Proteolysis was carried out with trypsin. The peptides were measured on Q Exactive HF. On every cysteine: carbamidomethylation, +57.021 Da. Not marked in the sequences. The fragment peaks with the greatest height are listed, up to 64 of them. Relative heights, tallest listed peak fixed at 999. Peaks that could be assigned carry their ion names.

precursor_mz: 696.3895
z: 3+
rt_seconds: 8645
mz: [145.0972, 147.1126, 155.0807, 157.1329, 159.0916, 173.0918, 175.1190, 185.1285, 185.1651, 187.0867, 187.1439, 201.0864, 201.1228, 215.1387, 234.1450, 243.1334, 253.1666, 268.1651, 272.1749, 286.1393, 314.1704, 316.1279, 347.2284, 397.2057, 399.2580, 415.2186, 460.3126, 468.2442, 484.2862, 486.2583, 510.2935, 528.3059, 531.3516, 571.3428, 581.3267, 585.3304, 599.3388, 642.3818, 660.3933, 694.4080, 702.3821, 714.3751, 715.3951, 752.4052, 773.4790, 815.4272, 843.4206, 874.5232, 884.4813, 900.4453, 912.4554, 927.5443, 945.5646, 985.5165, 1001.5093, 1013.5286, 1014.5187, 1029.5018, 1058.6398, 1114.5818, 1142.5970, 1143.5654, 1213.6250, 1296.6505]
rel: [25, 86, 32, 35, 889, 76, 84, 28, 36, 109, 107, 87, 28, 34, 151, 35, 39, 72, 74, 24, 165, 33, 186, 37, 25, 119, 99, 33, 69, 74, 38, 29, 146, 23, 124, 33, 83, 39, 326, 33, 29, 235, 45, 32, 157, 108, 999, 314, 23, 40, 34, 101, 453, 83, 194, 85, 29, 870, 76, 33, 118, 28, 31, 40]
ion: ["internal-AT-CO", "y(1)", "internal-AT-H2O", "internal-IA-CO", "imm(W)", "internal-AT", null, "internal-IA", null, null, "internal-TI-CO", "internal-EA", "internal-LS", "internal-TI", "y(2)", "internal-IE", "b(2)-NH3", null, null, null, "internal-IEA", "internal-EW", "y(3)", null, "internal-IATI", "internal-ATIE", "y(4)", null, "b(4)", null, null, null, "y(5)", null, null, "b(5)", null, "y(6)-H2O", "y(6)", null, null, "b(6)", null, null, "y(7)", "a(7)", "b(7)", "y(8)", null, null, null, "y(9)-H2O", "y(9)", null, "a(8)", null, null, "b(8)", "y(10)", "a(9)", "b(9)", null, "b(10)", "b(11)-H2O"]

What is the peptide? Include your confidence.
LRVDTEEWIATIEALLSK
Certainty: highly likely, 90%

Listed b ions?
b4, b5, b6, b7, b8, b9 and b10.

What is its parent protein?
Ubiquitin carboxyl-terminal hydrolase 24 (USP24, Q9UPU5), residues 2184 to 2201.

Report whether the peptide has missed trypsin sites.
The peptide has 1, after R2.